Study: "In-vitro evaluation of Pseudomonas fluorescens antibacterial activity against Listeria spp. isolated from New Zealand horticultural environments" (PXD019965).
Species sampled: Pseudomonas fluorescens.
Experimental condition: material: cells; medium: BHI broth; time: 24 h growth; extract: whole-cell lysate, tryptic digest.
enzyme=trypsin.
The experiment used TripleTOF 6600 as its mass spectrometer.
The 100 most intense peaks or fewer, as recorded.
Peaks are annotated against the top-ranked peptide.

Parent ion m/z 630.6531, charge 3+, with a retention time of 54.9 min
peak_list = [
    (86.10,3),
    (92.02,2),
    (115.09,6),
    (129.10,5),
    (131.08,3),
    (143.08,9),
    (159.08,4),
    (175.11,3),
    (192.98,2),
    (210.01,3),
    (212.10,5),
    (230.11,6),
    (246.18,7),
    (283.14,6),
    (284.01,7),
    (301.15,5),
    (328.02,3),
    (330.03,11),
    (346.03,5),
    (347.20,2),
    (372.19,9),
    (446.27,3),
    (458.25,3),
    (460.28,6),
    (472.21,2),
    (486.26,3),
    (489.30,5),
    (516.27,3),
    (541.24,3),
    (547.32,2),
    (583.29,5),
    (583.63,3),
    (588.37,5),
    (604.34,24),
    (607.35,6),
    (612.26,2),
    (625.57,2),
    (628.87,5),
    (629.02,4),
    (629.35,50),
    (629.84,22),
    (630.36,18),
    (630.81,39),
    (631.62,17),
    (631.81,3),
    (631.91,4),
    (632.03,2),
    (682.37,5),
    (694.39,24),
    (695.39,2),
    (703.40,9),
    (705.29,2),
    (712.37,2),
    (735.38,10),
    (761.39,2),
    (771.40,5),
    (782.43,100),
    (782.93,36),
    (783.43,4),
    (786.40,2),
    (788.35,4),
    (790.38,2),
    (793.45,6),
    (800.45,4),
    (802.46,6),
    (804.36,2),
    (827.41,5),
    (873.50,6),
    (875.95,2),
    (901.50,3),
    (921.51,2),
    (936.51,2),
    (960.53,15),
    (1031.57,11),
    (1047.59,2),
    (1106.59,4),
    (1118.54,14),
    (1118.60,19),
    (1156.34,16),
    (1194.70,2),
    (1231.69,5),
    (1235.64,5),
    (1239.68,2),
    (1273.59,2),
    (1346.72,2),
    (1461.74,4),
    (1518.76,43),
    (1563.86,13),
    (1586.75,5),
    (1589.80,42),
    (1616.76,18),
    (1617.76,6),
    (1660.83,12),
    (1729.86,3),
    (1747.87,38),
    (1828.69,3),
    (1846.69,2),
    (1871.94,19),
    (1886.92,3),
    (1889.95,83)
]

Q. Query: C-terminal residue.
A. Residue: lysine (K).

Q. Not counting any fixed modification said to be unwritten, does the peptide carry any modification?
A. No modifications to list.

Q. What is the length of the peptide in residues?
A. Peptide length = 20 residues.

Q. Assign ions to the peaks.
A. y2 246.18, y4 489.30, y5 588.37, y6 703.40, y7 802.46, y8 873.50, y9 960.53, y10 1031.57, y11 1118.60, y12 1231.69, y13 1346.72, y14 1461.74, y15 1518.76, y16 1589.80, y17 1660.83, y18 1747.87, y18^3+ 583.29, b2 143.08, b3 230.11, b4 301.15, b5 372.19, y1-H2O 129.10, y16-H2O^2+ 786.40, y18-H2O 1729.86, b3-H2O 212.10, b4-H2O 283.14, a2 115.09, prec 1889.95, Imm-L/I 86.10, y18^3+ iso1 583.63

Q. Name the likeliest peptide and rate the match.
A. AASAAGDDLSASAVDVKDVK [confident, 99%]